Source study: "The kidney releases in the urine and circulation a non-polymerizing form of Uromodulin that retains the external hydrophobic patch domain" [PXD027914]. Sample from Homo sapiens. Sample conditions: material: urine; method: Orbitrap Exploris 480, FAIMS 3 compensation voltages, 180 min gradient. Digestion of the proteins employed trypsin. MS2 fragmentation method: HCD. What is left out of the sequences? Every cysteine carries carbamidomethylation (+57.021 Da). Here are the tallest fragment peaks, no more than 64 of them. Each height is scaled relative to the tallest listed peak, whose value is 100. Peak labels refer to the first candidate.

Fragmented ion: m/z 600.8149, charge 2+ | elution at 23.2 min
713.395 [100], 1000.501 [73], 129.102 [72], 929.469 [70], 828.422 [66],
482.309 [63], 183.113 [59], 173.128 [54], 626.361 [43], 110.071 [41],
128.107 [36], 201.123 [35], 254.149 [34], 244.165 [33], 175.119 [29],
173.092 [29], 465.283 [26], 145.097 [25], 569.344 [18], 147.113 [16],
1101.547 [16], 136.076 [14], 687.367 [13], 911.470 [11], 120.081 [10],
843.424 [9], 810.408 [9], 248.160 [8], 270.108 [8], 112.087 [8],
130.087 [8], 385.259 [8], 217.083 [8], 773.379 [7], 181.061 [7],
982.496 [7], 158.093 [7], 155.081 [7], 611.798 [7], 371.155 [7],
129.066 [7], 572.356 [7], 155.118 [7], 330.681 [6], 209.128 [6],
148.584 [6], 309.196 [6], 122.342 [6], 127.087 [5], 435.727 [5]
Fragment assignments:
713.395 y_7
1000.501 y_10
929.469 y_9
828.422 y_8
482.309 y_4
183.113 b_2-H2O
173.128 a_2
626.361 y_6
201.123 b_2
254.149 b_3-H2O
244.165 a_3
175.119 y_1
173.092 internal TA
465.283 y_4-NH3
145.097 internal TA-CO
569.344 y_5
1101.547 y_11
810.408 y_8-H2O
112.087 Imm-R-NH3
385.259 y_3
217.083 internal TD
982.496 y_10-H2O
158.093 y_1-NH3
155.081 internal TA-H2O
Rank 1: VTATDSGSPPLR
Posterior probability: 99%
Modified residues: none | Molecular formula: C50H85N15O19 | Calculated monoisotopic mass: 1199.6146 Da | Mass error: +0.5 ppm | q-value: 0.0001 | Species: Homo sapiens | Measured neutral mass: 1199.615 Da